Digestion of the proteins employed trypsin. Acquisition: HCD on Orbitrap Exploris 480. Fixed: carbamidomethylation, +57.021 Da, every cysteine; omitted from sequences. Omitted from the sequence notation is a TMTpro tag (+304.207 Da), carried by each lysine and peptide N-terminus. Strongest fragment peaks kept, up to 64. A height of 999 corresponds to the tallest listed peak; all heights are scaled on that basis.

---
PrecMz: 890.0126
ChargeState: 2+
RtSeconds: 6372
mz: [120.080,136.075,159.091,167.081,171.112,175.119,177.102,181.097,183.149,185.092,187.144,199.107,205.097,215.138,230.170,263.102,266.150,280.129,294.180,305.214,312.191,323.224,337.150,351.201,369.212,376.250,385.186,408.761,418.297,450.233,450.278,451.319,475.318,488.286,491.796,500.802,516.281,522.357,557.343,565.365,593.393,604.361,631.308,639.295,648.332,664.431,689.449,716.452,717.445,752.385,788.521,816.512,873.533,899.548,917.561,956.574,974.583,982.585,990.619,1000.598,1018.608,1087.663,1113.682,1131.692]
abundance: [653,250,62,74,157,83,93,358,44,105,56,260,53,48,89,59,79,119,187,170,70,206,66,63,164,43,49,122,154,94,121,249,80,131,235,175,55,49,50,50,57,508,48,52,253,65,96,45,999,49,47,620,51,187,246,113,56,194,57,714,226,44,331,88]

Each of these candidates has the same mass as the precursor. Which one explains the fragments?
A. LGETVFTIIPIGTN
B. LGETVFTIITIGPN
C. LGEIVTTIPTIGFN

Choice C (LGEIVTTIPTIGFN).

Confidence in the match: near certain, 99%
Matched peaks: 280.13 (y2), 337.15 (y3), 450.23 (y4), 648.33 (y6), 418.30 (b1), 475.32 (b2), 604.36 (b3), 717.45 (b4), 816.51 (b5), 917.56 (b6), 1018.61 (b7), 1131.69 (b8), 263.10 (y2-NH3), 631.31 (y6-NH3), 899.55 (b6-H2O), 1000.60 (b7-H2O), 1113.68 (b8-H2O), 689.45 (a4), 788.52 (a5), 990.62 (a7), 171.11 (internal IG), 177.10 (internal GF-CO), 181.10 (internal PT-H2O), 187.14 (internal TI-CO), 199.11 (internal PT), 205.10 (internal GF), 215.14 (internal TI), 294.18 (internal TIP-H2O), 312.19 (internal TIP), 369.21 (internal PTIG), 516.28 (internal PTIGF), 120.08 (imm F), 305.21 (cleaved tag)